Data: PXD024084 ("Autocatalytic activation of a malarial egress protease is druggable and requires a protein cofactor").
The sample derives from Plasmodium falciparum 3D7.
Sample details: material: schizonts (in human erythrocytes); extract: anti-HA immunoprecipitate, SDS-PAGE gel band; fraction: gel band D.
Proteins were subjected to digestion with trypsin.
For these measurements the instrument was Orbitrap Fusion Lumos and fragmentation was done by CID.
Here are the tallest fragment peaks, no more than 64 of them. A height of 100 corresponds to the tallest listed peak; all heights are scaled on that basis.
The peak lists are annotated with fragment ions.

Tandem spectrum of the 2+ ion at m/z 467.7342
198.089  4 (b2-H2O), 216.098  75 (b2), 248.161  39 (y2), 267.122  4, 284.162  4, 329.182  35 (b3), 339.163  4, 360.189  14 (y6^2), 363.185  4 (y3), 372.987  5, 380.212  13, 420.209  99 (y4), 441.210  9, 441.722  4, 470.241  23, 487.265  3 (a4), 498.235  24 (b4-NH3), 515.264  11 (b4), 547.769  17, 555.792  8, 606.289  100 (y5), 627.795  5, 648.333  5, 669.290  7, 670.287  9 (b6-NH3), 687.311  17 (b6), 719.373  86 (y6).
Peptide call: TNLWGDTK (prob. 0.99)
Cleavages seen: 5 of 7
Protein match: Serine-repeat antigen protein 6 (SERA6, Q9TY96)
Residues: 728-735
Taxon: Plasmodium falciparum
Specificity: one end was not made by the enzyme
Stretches of unproven order: T1-N2, T7-K8